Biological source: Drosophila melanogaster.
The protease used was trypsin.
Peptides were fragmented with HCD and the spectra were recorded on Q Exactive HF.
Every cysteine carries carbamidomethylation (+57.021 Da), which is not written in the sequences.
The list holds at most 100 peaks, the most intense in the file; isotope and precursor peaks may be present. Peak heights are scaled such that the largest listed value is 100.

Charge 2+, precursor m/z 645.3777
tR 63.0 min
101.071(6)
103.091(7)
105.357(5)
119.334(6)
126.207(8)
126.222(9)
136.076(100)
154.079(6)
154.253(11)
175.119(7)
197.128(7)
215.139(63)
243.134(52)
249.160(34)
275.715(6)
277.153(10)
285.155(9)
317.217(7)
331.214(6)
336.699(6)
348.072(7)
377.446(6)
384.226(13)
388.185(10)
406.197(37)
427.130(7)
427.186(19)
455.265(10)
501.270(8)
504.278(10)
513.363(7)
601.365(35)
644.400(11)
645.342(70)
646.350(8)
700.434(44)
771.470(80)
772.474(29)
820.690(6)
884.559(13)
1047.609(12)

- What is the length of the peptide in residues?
  Its length is 12 residues.

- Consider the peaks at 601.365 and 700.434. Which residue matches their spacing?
  Measured gap 99.069 versus residue mass 99.068: a match to valine (V).

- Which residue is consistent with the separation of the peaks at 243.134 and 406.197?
  The residue matching the gap of 163.063 is tyrosine (Y), residue mass 163.063.

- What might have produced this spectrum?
  ELYIAVGNLVAK
Match probability: 99%
Alternative assignments: none

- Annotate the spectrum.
  136.076: Imm-Y, 215.139: a2, 243.134: b2, 249.160: LY-CO internal, 277.153: LY internal, 285.155: GNL internal, 317.217: y3, 384.226: VGNL internal, 388.185: b3-H2O, 406.197: b3, 501.270: b4-H2O, 601.365: y6, 700.434: y7, 771.470: y8, 772.474: y8 isotope, 884.559: y9, 1047.609: y10

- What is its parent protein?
  Apolipophorins (apolpp, Q9V496), residues 417 to 428 (other genes whose proteins hold it: 1).

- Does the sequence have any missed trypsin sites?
  Count: 0.

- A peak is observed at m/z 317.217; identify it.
  At m/z 317.217 the ion is y3, which denotes the last 3 residues (VAK), charge 1+.

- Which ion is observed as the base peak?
  The peak at m/z 136.076 is the ion Imm-Y, which here means the immonium ion of tyrosine.